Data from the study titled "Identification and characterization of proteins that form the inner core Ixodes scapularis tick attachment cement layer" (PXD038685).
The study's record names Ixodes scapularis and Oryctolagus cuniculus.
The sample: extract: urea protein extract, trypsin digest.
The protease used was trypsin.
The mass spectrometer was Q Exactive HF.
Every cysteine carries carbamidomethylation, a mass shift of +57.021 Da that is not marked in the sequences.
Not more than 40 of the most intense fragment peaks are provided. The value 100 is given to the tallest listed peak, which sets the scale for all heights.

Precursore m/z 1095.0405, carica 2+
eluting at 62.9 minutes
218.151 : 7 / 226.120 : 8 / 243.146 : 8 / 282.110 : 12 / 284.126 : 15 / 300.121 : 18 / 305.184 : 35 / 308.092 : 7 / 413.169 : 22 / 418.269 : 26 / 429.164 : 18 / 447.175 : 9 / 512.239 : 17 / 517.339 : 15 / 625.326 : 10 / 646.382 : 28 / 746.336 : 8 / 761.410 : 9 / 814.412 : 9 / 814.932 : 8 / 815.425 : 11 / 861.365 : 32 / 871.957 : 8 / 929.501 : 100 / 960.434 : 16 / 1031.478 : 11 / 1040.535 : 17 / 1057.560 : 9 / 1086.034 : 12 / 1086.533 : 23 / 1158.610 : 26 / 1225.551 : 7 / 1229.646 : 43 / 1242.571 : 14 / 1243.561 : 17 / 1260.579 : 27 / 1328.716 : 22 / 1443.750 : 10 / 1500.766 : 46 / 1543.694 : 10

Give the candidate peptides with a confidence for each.
(+42.01)-SSTENKGDVATQPADEVISAK
Confidence: 0.99
Lower-ranked matches: -

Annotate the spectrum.
218.151 y2, 226.120 QP internal, 243.146 NK internal, 284.126 PAD internal, 300.121 b3-H2O, 305.184 y3, 413.169 PADE internal, 418.269 y4, 429.164 b4-H2O, 447.175 b4, 512.239 PADEV internal, 517.339 y5, 625.326 PADEVI internal, 646.382 y6, 746.336 b7, 761.410 y7, 814.932 y16++, 815.425 y8-NH3, 861.365 b8, 871.957 y17++, 929.501 y9, 960.434 b9, 1031.478 b10, 1040.535 y10-NH3, 1057.560 y10, 1086.034 precursor-H2O++, 1086.533 precursor-NH3++, 1158.610 y11, 1229.646 y12, 1242.571 b12-H2O, 1243.561 b12-NH3, 1260.579 b12, 1328.716 y13, 1443.750 y14, 1500.766 y15, 1543.694 b15

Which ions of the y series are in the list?
y2, y3, y4, y5, y6, y7, y9, y10, y11, y12, y13, y14, y15, y16 and y17.

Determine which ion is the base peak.
m/z: 929.501 | Ion: y9 | Description: the last 9 residues (PADEVISAK), charge 1+

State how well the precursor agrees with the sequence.
Referenced to the computed m/z of 1095.0320, the error is +7.7 ppm.